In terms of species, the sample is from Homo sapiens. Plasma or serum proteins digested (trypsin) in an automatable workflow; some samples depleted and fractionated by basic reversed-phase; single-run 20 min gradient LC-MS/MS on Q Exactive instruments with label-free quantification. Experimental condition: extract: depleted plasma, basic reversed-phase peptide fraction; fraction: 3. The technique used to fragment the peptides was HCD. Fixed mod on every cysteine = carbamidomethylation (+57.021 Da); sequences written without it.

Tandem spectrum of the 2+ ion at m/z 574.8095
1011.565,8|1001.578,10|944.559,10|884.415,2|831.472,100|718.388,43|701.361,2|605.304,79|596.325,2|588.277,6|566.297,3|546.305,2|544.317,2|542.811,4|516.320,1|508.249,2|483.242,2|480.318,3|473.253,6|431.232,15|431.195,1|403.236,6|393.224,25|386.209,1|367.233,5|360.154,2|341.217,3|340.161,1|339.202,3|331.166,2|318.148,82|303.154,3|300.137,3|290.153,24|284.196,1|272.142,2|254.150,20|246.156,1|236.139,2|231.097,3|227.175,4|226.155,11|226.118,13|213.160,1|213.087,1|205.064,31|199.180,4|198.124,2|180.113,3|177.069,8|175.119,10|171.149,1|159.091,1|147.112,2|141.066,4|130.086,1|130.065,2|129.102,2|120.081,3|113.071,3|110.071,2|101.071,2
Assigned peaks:
175.119: y1 +R
246.156: y2 +A
393.224: y3 +F
508.249: y4 +D
605.304: y5 +P
303.154: y5++
718.388: y6 +I
831.472: y7 +I
944.559: y8 +I
1001.578: y9 +G
205.064: b2 +M[Oxidation]G
318.148: b3 +I
431.232: b4 +I
544.317: b5 +I
588.277: y5-NH3
701.361: y6-NH3
141.066: b2-CH4SO
254.150: b3-CH4SO
300.137: b3-H2O
367.233: b4-CH4SO
480.318: b5-CH4SO
177.069: a2
290.153: a3
403.236: a4
516.320: a5
542.811: precursor-CH4SO++
566.297: precursor-NH3++
199.180: int II-CO
213.087: int PD
227.175: int II
284.196: int GII
360.154: int PDF
431.195: int PDFA
120.081: immonium F
ID: M[Oxidation]GIIIPDFAR [confident]
Modifications: oxidation on M1
Molecular formula: C52H85N13O14S
Backbone bonds with an ion: 9 of 9
Protein: Apolipoprotein B-100 (APOB, P04114)
Taxon: Homo sapiens
Measured neutral mass: 1147.604 Da
Order not shown by the fragments: none